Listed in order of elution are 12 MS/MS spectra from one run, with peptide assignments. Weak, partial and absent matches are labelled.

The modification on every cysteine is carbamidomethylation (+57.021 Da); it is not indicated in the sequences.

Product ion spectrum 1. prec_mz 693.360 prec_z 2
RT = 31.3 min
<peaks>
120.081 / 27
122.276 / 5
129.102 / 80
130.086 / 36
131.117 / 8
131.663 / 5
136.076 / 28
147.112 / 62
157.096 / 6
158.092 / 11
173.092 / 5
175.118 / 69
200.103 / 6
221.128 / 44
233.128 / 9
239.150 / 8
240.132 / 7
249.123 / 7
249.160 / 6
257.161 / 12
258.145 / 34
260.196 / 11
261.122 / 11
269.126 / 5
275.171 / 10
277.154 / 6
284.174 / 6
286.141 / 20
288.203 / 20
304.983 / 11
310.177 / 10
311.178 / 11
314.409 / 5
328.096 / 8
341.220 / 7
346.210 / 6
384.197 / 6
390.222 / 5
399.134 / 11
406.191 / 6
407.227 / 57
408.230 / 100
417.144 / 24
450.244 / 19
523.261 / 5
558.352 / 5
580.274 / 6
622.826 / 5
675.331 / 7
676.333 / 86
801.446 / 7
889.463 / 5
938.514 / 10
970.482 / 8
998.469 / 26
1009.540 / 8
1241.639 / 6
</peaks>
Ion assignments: imm F 120.081, y1-H2O+ 129.102, y1-NH3+ 130.086, y1+ 147.112, a2+ 221.128, b2+ 249.123, y2-H2O+ 257.161, y2-NH3+ 258.145, y2+ 275.171, internal-N[Deamidated]GL 286.141, y7+ 801.446, b9+ 998.469, y9+ 1009.540
Best hit: TFQAHQN[Deamidated]GLLQK
Posterior probability: 98%
Chemical formula: C61H96N18O19 | Theoretical neutral mass: 1384.7099 Da | Explained intensity: 36% | Bonds covered: 6 of 11 | Observed mass: 1384.705 Da

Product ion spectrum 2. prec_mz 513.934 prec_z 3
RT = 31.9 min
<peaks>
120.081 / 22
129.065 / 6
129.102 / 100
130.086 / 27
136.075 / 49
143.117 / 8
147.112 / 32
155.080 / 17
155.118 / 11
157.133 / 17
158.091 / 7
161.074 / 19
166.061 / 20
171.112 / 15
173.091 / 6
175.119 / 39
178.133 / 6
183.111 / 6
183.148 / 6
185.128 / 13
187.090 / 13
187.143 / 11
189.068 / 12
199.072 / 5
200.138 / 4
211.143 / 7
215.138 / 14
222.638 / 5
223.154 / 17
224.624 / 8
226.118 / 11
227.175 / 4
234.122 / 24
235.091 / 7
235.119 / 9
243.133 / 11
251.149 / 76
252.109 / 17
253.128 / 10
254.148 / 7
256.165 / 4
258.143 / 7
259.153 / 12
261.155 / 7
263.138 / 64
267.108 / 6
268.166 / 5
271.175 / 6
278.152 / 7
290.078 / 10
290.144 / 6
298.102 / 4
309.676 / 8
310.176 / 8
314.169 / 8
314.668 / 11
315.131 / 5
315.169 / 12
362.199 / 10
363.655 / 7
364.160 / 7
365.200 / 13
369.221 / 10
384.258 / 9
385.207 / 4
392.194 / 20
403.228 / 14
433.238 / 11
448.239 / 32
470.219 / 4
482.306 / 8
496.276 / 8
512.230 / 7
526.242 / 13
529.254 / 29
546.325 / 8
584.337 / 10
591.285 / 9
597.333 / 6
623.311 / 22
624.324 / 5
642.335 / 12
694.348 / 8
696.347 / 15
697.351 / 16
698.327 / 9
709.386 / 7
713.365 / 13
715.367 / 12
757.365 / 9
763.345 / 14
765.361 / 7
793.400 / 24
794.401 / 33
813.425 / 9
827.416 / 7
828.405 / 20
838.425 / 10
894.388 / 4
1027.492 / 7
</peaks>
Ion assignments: y1-H2O+ 129.102, y1-NH3+ 130.086, y1+ 147.112, b2-NH3+ 183.111, b2+ 200.138, b3-NH3+ 254.148, internal-AAL 256.165, b3+ 271.175, y2+ 278.152, internal-ALE 314.169, b4+ 384.258, internal-AALE 385.207, y3+ 392.194, y8-NH3++ 470.219, b5-NH3+ 496.276, y4-NH3+ 512.230, y4+ 529.254, b6+ 584.337, b12-NH3++ 623.311, y5+ 642.335, y6-NH3+ 696.347, b13++ 697.351, y6+ 713.365, b8+ 827.416, y7+ 828.405, y9+ 1027.492
Best hit: KAALEAQN[Deamidated]ALHNMK
Posterior probability: 98%
Chemical formula: C65H110N20O21S | Theoretical neutral mass: 1538.7875 Da | Explained intensity: 29% | Bonds covered: 12 of 13 | Observed mass: 1538.780 Da

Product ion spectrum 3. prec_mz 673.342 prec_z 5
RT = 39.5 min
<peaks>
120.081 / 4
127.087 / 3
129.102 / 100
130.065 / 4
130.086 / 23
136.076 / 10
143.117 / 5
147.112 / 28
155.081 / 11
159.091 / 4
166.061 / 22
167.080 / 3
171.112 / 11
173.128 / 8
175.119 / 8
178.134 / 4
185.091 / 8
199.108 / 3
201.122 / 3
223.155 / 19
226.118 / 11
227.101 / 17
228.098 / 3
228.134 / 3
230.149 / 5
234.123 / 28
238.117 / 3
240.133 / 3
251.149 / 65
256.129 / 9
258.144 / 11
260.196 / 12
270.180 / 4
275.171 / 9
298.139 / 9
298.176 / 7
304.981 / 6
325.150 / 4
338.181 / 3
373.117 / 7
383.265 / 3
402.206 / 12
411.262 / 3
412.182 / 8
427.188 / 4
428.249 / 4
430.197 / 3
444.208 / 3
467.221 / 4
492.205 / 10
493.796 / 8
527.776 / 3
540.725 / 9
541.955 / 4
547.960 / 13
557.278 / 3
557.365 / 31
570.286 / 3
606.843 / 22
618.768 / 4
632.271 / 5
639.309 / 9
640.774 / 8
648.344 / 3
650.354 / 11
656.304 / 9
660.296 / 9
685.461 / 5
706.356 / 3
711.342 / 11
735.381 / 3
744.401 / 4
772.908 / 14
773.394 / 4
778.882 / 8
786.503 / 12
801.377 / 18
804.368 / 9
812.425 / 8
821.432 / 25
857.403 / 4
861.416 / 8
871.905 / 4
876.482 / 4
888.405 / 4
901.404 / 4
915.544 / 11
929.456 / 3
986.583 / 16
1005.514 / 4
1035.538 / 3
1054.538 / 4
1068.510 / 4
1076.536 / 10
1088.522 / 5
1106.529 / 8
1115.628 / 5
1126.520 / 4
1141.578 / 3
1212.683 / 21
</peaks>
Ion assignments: internal-PG-CO 127.087, y1-H2O+ 129.102, y1-NH3+ 130.086, y1+ 147.112, internal-PG 155.081, imm W 159.091, internal-PS-H2O 167.080, internal-SL-CO 173.128, internal-PS 185.091, b5+++ 199.108, internal-SL 201.122, a2+ 223.155, internal-PQ 226.118, internal-PE 227.101, internal-TK 230.149, internal-PGT-H2O 238.117, internal-EK-H2O 240.133, b2+ 251.149, internal-PGT 256.129, internal-EK 258.144, y2+ 260.196, y5-H2O++ 270.180, internal-PEA 298.139, internal-PSL 298.176, b3+ 338.181, b7-NH3++ 402.206, internal-PSLL 411.262, internal-KEDA 444.208, b4+ 467.221, y9++ 493.796, y16+++ 547.960, y5+ 557.365, y11++ 606.843, b11++ 639.309, y12++ 650.354, y6+ 685.461, y14++ 744.401, y15++ 772.908, y7+ 786.503, y16-H2O++ 812.425, y16++ 821.432, y8+ 915.544, y9+ 986.583, y10+ 1115.628, y11+ 1212.683
Best hit: LHSEKPQPSSWKEDAPGTSSPEAETKPSLLK as its M+1 isotope
Posterior probability: 98%
Chemical formula: C147H233N39O51 | Theoretical neutral mass: 3360.6838 Da | Explained intensity: 63% | Bonds covered: 18 of 30 | Observed mass: 3361.674 Da (M+1 peak)

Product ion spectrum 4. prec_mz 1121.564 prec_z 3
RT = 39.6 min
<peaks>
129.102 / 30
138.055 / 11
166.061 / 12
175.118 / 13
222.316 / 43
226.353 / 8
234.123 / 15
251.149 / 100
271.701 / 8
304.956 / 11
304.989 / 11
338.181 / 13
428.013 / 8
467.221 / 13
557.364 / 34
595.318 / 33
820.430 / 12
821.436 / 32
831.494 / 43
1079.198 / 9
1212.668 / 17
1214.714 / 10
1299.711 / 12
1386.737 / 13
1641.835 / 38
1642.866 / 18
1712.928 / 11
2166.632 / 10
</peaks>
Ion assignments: y1-H2O+ 129.102, b2+ 251.149, b3+ 338.181, b4+ 467.221, y5+ 557.364, b5+ 595.318, b7+ 820.430, y16++ 821.436, y11+ 1212.668, y12+ 1299.711, y13+ 1386.737
Best hit: LHSEKPQPSSWKEDAPGTSSPEAETKPSLLK as its M+1 isotope
Posterior probability: 90%
Chemical formula: C147H233N39O51 | Theoretical neutral mass: 3360.6838 Da | Explained intensity: 53% | Bonds covered: 10 of 30 | Observed mass: 3361.670 Da (M+1 peak)

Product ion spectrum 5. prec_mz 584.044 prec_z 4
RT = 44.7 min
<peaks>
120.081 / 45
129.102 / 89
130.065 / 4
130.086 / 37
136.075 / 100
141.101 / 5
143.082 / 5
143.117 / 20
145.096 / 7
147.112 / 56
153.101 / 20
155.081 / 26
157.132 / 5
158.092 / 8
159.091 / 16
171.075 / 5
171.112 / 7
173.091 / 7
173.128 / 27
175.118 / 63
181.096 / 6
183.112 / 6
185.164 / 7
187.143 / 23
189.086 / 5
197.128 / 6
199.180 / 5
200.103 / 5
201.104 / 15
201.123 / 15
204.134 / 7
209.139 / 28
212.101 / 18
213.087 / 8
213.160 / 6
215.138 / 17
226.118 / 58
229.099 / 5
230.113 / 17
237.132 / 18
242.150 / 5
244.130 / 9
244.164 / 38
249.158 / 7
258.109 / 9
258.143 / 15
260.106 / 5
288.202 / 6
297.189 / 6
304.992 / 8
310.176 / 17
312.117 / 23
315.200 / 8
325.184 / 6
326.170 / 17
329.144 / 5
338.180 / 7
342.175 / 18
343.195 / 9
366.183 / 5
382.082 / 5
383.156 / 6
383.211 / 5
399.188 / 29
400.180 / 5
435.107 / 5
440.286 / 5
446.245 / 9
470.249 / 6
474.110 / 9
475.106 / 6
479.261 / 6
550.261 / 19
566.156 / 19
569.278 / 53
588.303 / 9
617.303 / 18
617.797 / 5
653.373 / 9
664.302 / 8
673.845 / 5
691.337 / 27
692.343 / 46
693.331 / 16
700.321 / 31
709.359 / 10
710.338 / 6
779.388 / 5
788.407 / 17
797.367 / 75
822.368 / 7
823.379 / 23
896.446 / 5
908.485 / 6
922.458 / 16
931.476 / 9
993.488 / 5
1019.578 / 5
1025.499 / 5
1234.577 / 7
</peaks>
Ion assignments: y1-NH3+ 158.092, y1+ 175.118, a2+ 230.113, internal-GIA 242.150, b2+ 258.109, b3-NH3+ 312.117, b3+ 329.144, y3-NH3+ 366.183, b4-NH3+ 383.156, y3+ 383.211, y7++ 399.188, b4+ 400.180, y5+ 569.278, b12-H2O++ 617.303, b12-NH3++ 617.797, b13-H2O++ 673.845, y6+ 700.321, b14-H2O++ 709.359, y15++ 788.407, y7+ 797.367, y8+ 896.446, y19-NH3++ 993.488, b12-NH3+ 1234.577
Best hit: QEAAQLDRPGQGIAVPMGEAHR as its M+2 isotope
Posterior probability: 90%
Chemical formula: C97H159N33O32S | Theoretical neutral mass: 2330.1550 Da | Explained intensity: 26% | Bonds covered: 10 of 21 | Observed mass: 2332.147 Da (M+2 peak)

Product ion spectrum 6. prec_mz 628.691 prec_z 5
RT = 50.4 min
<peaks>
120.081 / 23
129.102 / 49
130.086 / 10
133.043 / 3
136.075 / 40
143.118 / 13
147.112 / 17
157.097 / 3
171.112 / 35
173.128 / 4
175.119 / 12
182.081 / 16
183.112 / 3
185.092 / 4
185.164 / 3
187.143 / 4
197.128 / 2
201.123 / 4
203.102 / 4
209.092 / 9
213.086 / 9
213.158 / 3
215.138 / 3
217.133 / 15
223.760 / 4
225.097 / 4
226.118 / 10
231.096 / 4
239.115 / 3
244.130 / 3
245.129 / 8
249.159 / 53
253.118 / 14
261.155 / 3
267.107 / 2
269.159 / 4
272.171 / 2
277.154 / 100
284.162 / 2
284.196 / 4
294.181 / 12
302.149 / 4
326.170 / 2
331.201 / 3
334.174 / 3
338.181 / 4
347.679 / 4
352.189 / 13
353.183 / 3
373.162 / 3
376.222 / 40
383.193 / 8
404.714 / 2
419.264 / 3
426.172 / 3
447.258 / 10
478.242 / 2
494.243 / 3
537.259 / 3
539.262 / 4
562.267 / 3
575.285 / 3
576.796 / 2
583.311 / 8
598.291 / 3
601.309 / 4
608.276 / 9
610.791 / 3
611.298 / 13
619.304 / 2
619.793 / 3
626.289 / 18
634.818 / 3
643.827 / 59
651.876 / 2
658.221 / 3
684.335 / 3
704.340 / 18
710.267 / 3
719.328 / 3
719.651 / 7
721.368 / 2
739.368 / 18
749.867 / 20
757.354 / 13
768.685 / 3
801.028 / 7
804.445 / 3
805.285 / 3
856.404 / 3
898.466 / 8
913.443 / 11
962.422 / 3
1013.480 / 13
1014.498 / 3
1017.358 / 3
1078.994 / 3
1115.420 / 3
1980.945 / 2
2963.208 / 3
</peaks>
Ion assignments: imm F 120.081, imm C(cam) 133.043, a2+ 173.128, y1+ 175.119, b2-H2O+ 183.112, b2+ 201.123, b3+ 338.181, internal-HSSN 426.172, y4+ 478.242, a6+ 598.291, b6-H2O+ 608.276, b6+ 626.289, y11-H2O++ 634.818, y11++ 643.827, y6+ 704.340, b7-H2O+ 721.368, b7+ 739.368, y13++ 749.867
Best hit: TVHSSNLPFCGSSHEPDPTLRDPEAMTR as its M+1 isotope
Posterior probability: 90%
Chemical formula: C131H204N40O46S2 | Theoretical neutral mass: 3137.4295 Da | Explained intensity: 22% | Bonds covered: 9 of 27 | Observed mass: 3138.419 Da (M+1 peak)

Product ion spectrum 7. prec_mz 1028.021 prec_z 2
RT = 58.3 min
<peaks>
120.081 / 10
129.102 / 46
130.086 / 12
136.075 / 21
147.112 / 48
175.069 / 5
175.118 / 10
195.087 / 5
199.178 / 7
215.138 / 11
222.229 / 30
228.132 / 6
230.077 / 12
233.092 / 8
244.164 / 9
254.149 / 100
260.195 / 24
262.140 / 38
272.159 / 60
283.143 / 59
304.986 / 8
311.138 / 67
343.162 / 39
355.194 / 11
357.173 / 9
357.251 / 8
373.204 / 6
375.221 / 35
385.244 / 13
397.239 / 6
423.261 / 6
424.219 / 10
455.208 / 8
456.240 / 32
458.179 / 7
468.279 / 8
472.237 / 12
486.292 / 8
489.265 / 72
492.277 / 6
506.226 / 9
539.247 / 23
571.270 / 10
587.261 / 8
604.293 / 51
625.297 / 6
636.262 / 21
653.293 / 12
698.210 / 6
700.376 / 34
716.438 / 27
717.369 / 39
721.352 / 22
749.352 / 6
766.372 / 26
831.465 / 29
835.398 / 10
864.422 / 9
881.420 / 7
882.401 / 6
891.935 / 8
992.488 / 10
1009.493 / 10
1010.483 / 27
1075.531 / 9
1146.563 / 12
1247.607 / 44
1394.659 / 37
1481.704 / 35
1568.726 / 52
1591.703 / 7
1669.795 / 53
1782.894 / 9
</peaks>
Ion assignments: imm F 120.081, y1-H2O+ 129.102, y1-NH3+ 130.086, y1+ 147.112, a3+ 244.164, b3-H2O+ 254.149, y2+ 260.195, b3+ 272.159, a4+ 357.251, b4+ 385.244, b5-H2O+ 468.279, b5+ 486.292, y7+ 716.438, y8+ 831.465, y16++ 835.398, y17++ 891.935, y10+ 1075.531, y11+ 1146.563, y12+ 1247.607, y13+ 1394.659, y14+ 1481.704, y15+ 1568.726, b16-NH3+ 1591.703, y16+ 1669.795, y17+ 1782.894
Best hit: ASILTSSFTAEDDRGGSVIK as its M+1 isotope
Posterior probability: 99%
Chemical formula: C87H144N24O33 | Theoretical neutral mass: 2053.0328 Da | Explained intensity: 43% | Bonds covered: 12 of 19 | Observed mass: 2054.027 Da (M+1 peak)

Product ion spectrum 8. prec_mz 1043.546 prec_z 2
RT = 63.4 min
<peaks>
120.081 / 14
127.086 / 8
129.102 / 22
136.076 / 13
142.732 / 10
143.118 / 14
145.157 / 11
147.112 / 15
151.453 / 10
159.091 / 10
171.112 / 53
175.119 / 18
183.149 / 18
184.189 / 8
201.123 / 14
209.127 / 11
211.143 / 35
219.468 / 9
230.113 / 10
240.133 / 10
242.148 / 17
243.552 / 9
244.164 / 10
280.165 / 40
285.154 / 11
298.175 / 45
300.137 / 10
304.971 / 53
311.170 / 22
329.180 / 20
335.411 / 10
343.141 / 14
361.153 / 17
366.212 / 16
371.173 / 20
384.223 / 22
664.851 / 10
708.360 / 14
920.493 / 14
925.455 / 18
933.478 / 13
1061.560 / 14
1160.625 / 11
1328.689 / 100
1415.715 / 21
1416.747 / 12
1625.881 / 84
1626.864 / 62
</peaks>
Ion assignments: y1-H2O+ 129.102, a2+ 143.118, y1+ 147.112, b2+ 171.112, internal-AAS 230.113, b3+ 242.148, internal-PLS-H2O 280.165, internal-PLS 298.175, b4-H2O+ 311.170, b4+ 329.180, internal-AASM 361.153, y13++ 664.851, y14++ 708.360, y9+ 933.478, y10+ 1061.560, y11+ 1160.625, y13+ 1328.689, y14+ 1415.715, y16+ 1625.881
Best hit: VAASMPLSPAVQTEEAVGTVK as its M+1 isotope
Posterior probability: 99%
Chemical formula: C90H153N23O31S | Theoretical neutral mass: 2084.0824 Da | Explained intensity: 53% | Bonds covered: 10 of 20 | Observed mass: 2085.077 Da (M+1 peak)

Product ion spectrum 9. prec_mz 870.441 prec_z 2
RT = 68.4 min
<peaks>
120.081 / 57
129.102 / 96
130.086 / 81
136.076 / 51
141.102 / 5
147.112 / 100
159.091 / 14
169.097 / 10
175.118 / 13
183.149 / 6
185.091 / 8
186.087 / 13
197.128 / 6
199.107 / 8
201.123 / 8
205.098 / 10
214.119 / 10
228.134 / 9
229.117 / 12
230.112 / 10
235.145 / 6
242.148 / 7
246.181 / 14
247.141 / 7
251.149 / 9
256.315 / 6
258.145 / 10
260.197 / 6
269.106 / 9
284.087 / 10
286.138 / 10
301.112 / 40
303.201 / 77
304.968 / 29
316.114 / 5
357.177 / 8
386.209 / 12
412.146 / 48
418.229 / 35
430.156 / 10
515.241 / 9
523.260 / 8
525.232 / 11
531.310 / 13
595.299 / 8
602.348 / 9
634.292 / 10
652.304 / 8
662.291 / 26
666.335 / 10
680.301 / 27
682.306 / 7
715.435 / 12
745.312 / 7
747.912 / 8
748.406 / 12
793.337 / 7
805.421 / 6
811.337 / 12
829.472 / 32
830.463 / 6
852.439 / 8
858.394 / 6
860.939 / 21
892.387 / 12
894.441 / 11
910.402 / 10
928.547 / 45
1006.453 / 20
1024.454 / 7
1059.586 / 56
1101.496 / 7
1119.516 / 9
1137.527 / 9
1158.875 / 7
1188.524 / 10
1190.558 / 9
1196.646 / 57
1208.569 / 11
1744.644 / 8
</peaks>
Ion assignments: y1-H2O+ 129.102, y1-NH3+ 130.086, y1+ 147.112, internal-GQ 186.087, internal-LD-CO 201.123, internal-VN 214.119, internal-NL 228.134, internal-LD 229.117, internal-QL 242.148, y2+ 246.181, internal-LH 251.149, internal-HM 269.106, b3-H2O+ 284.087, internal-LDG 286.138, internal-N[Deamidated]GQ 301.112, y3+ 303.201, internal-ALDG 357.177, b4-H2O+ 412.146, y4+ 418.229, b4+ 430.156, b5-H2O+ 525.232, y5+ 531.310, y6+ 602.348, a6+ 652.304, b6-H2O+ 662.291, b6+ 680.301, y7+ 715.435, y14++ 747.912, y14++ iso1 748.406, b7-H2O+ 793.337, y15++ 805.421, b7+ 811.337, y8+ 829.472, parent-H2O++ 860.939, b8-H2O+ 892.387, b8+ 910.402, y9+ 928.547, b9-H2O+ 1006.453, b9+ 1024.454, y10+ 1059.586, b10-H2O+ 1119.516, b10+ 1137.527, b11-H2O+ 1190.558, y11+ 1196.646, b11+ 1208.569
Best hit: EN[Deamidated]GQLHMVNLALDGVK as its M+1 isotope
Posterior probability: 75%
Other candidates: ENGQ[Deamidated]LHMVNLALDGVK as its M+1 isotope (confidence 15%)
Observed mass: 1738.867 Da (M+1 peak)

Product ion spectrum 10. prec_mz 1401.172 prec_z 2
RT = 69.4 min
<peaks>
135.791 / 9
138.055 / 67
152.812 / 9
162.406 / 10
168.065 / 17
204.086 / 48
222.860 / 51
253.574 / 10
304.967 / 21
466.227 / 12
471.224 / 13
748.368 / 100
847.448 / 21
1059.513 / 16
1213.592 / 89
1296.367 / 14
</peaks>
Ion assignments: internal-PGPDV 466.227, internal-PMLE 471.224, y6+ 748.368, y7+ 847.448, y9+ 1059.513, y11+ 1213.592
Best hit: VPTPSSVTSAETSSQQPGPDVPMLEMK as its M+1 isotope
Posterior probability: 60%
Other candidates: anything else (confidence 40%)
Observed mass: 2800.329 Da (M+1 peak)

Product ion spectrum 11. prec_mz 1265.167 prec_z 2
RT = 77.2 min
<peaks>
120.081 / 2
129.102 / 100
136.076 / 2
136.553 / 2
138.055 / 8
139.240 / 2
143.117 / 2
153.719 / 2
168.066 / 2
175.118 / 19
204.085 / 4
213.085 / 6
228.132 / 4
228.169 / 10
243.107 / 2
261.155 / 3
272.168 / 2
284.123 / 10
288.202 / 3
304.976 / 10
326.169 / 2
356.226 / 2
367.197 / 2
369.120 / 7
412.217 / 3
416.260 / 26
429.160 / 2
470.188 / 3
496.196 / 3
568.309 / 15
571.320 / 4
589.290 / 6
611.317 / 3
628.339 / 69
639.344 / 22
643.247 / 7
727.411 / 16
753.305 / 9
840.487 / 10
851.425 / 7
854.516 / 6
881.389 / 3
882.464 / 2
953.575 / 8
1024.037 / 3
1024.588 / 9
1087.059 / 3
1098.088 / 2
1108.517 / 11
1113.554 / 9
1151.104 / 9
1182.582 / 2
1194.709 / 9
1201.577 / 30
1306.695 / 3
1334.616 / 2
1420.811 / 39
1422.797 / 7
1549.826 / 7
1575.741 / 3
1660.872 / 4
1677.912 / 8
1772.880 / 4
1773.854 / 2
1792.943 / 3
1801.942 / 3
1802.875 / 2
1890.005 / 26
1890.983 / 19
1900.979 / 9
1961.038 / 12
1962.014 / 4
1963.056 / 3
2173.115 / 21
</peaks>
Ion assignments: y1+ 175.118, internal-PD 213.085, b3+ 228.132, internal-VK 228.169, internal-PDA 284.123, internal-PDI 326.169, b4+ 356.226, internal-KPDA 412.217, y3+ 416.260, internal-PDQE 470.188, b6+ 568.309, y5-NH3+ 611.317, y5+ 628.339, b7+ 639.344, y6+ 727.411, y7+ 840.487, b9+ 851.425, y8+ 953.575, y20++ 1087.059, b11+ 1108.517, y21++ 1151.104, y11+ 1194.709, b13+ 1334.616, y13+ 1420.811, b16+ 1575.741, y15-NH3+ 1660.872, y15+ 1677.912, y16+ 1792.943, b18+ 1801.942, y17+ 1890.005, b19+ 1900.979, y18+ 1961.038, y20+ 2173.115
Best hit: AGVKPDAPDQEPEGLALLVPDIQR as its M+1 isotope
Posterior probability: 99%
Chemical formula: C111H182N30O37 | Theoretical neutral mass: 2527.3282 Da | Explained intensity: 57% | Bonds covered: 14 of 23 | Observed mass: 2528.319 Da (M+1 peak)

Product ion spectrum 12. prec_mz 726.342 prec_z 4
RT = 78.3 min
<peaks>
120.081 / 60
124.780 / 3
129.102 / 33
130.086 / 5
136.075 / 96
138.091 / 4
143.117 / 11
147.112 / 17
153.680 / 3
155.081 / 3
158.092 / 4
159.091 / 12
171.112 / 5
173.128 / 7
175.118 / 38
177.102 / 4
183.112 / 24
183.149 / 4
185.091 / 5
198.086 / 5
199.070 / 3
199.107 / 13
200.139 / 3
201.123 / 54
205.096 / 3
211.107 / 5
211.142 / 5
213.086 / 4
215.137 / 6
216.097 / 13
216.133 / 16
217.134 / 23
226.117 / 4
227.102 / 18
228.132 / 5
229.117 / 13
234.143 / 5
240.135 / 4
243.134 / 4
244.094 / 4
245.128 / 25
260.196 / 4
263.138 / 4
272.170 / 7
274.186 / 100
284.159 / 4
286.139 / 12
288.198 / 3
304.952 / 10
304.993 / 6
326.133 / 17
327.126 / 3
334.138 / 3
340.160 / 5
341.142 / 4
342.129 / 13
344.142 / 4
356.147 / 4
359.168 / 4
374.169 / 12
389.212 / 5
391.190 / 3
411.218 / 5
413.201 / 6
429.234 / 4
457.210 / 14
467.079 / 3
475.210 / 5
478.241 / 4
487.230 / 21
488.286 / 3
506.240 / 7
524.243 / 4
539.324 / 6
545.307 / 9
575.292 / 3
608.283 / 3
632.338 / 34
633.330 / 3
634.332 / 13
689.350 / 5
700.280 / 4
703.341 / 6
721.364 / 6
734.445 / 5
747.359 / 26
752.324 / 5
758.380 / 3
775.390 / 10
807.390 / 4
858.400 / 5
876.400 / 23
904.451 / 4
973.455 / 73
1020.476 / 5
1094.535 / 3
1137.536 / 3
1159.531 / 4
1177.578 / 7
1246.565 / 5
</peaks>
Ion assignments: imm F 120.081, imm Y 136.075, internal-PG 155.081, y1-NH3+ 158.092, y1+ 175.118, internal-GF-CO 177.102, internal-TN-H2O 198.086, internal-PE-CO 199.107, a2+ 201.123, internal-GF 205.096, b2-H2O+ 211.107, internal-TN 216.097, internal-SK 216.133, internal-FP-CO 217.134, internal-PE 227.102, b2+ 229.117, internal-FP 245.128, y2+ 274.186, b3-H2O+ 326.133, internal-PED 342.129, b3+ 344.142, internal-PGFG 359.168, internal-PFE 374.169, y3+ 389.212, b9-H2O++ 478.241, y9++ 487.230, y4+ 488.286, internal-PGFGF 506.240, y5+ 545.307, y6+ 632.338, y7+ 747.359, internal-PFETNY 752.324, y8-H2O+ 858.400, y8+ 876.400, y9+ 973.455, b11+ 1177.578
Best hit: EVDISKPGFGFPFETNYPEDSGVDVR as its M+1 isotope
Posterior probability: 90%
Chemical formula: C131H189N31O44 | Theoretical neutral mass: 2900.3505 Da | Explained intensity: 66% | Bonds covered: 12 of 25 | Observed mass: 2901.339 Da (M+1 peak)

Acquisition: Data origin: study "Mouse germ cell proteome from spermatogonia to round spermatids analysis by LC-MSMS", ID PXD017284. The sample analysed here came from Mus musculus. Sample conditions: material: male germ cells; fraction: fraction 2. Proteins were proteolysed with trypsin. Spectra from Q Exactive HF, fragmentation method HCD.